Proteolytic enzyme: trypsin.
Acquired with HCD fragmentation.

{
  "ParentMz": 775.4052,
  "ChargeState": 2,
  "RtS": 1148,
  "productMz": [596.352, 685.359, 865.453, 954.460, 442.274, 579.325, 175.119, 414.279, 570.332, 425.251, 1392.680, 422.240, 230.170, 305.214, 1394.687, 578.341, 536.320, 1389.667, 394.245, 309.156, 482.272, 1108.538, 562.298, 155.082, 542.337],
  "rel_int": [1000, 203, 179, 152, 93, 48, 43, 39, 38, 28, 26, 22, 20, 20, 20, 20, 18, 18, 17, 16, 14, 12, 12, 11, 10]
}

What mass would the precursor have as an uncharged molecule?
Using (m/z − 1.00728) × 2, the mass is 1548.796 Da.

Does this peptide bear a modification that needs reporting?
Yep: a TMTpro tag on the N-terminus.

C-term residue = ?
R, arginine.

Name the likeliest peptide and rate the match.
{"(tmtpro)-HQDPGDPGPGIR": "high"}

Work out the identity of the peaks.
y1+	175.119
y6+	596.352
y9+	865.453
b1+	442.274
b2+	570.332
b3+	685.359
b6+	954.460
b8+	1108.538
y4-NH3+	425.251
y5-NH3+	482.272
y6-NH3+	579.325
a1+	414.279
a2+	542.337
int PG	155.082
int PGPG	309.156
int PGPGI	422.240
intact tag	305.214

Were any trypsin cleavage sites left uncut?
Missed cleavages: none.

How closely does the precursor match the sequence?
theoretical_mz=775.4057; error=-0.7 ppm.

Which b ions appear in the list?
b1, b2, b3, b6 and b8.

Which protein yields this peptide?
Nonsense-mediated mRNA decay factor SMG8 (SMG8, Q8ND04, Homo sapiens), residues 82 to 93.